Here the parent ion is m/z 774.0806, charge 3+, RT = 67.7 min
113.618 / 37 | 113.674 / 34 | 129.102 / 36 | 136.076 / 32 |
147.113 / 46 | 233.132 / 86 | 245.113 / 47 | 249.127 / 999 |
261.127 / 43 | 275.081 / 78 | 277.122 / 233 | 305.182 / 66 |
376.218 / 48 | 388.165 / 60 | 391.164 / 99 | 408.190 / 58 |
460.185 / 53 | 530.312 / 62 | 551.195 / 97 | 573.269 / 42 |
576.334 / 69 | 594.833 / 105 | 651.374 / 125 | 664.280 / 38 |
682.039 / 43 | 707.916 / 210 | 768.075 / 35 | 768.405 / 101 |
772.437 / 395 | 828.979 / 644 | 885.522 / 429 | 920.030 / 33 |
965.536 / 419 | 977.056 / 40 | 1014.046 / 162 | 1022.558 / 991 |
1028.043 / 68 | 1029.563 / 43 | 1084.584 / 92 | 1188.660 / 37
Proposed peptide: M(diox)INC(cam)LLELLELRVDTVAGTK
Assignment confidence: 0.85
Next best: something else, probability 0.15
Modifications: dioxidation on M1 and carbamidomethylation on C4 | Calculated monoisotopic mass: 2319.2178 Da | Precursor error: +0.9 ppm | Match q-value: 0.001 | From protein: Condensin complex subunit 1 (dpy-28, Q9U2M1) | Position in protein: 208-227 | Observed mass: 2319.220 Da | Order taken from the database: M1-I2, L11-D14, T15-V16, G18-T19
Assignments:
147.113 y1
305.182 y3
376.218 y4
576.334 y6
530.312 y10²⁺
1188.660 y11
594.833 y11²⁺
651.374 y12²⁺
707.916 y13²⁺
772.437 y14²⁺
828.979 y15²⁺
885.522 y16²⁺
965.536 y17²⁺
1022.558 y18²⁺
682.039 y18³⁺
277.122 b2
391.164 b3
551.195 b4
664.280 b5
129.102 y1-H2O
1014.046 y18-NH3²⁺
1028.043 b18-H2O²⁺
249.127 a2
768.075 p-H2O³⁺
768.405 p-NH3³⁺
275.081 int. NC(cam)
388.165 int. INC(cam)

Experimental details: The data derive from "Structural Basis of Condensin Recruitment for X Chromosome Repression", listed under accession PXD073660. The sample was obtained from Caenorhabditis elegans. Sample conditions: treatment: BS3 cross-linking; dose: 0.5 mM BS3; extract: in-gel trypsin digest of cross-linked bands. Proteins were subjected to digestion with trypsin. Acquired on Orbitrap Ascend.